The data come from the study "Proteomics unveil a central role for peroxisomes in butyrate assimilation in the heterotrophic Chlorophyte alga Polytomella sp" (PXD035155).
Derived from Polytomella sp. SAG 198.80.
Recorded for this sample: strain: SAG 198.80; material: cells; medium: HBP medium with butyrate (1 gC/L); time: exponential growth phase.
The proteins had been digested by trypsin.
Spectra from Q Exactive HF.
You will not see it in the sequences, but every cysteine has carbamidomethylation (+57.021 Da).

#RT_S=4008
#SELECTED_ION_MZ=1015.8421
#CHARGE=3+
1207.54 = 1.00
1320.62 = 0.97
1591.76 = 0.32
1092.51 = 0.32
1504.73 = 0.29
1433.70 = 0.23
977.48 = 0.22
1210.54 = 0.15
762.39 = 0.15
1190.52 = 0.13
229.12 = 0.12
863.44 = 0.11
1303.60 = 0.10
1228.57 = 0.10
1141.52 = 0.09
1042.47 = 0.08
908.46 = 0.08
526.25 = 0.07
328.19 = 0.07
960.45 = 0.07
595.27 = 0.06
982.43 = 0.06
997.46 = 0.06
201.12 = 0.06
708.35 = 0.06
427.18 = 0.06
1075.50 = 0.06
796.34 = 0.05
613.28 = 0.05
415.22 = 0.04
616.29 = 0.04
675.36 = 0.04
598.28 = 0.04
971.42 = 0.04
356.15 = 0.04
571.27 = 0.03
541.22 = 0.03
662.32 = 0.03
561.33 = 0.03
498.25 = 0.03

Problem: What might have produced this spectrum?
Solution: DLVSSNPEEAVSILSAIIDDNTSNSDVLK
Confidence in the match: secure, 99%

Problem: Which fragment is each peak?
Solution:
1207.54 → y11
1320.62 → y12
1591.76 → y15
1092.51 → y10
1504.73 → y14
1433.70 → y13
977.48 → y9
1210.54 → b12-H2O
762.39 → y7
1190.52 → y11-NH3
229.12 → b2
863.44 → y8
1303.60 → y12-NH3
1228.57 → b12
1141.52 → b11
1042.47 → b10
526.25 → int PEEAV
328.19 → b3
960.45 → y9-NH3
595.27 → y11-H2O 2+
201.12 → a2
708.35 → y13-H2O 2+
427.18 → int PEEA
1075.50 → y10-NH3
613.28 → int PEEAVS
415.22 → b4
616.29 → b6
675.36 → y6
598.28 → b6-H2O
971.42 → b9
356.15 → int PEE
561.33 → y5